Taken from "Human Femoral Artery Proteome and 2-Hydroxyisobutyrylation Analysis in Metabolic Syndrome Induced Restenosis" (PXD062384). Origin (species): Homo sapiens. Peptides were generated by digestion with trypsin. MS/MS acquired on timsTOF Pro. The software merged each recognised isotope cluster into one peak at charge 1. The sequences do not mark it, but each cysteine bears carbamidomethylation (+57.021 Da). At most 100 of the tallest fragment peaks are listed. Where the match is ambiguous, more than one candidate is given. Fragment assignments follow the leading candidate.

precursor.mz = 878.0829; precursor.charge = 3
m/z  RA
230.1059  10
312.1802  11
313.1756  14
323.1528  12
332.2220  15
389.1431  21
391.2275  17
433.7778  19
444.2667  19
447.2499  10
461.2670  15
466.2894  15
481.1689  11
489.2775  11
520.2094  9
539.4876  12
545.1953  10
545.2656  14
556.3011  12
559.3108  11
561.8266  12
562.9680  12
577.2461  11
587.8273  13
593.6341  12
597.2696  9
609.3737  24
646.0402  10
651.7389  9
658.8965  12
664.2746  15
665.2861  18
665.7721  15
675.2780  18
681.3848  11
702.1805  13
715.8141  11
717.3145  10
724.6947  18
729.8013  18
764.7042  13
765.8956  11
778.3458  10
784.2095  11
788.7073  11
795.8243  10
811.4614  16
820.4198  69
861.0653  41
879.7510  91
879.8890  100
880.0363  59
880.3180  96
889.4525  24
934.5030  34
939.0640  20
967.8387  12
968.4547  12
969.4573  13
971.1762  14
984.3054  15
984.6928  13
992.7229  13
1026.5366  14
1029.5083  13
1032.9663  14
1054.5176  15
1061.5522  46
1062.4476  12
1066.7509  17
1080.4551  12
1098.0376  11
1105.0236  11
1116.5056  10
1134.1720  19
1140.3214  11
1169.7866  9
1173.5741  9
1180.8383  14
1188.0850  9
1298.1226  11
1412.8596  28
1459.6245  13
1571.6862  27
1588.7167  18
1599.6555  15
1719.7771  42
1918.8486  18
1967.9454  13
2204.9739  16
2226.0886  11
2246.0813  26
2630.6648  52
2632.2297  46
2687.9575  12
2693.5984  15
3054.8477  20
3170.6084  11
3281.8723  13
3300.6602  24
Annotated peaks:
312.1802  y2
389.1431  b3
556.3011  y4
587.8273  y9^2
665.7721  b12^2
729.8013  b13^2
820.4198  y6
1061.5522  y8
1571.6862  b14
2226.0886  y19-H2O
2632.2297  precursor
Peptide call: MQEPSAHTFDDAQLQIYTLMHR (0.90)
Modifications: none; Chemical formula: C114H174N32O36S2; Error: +2.2 ppm; Bond coverage: 7 of 21; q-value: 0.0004; From protein: Regulator of G-protein signaling 19 (RGS19, P49795); Protein positions: 169-190; Taxon: Homo sapiens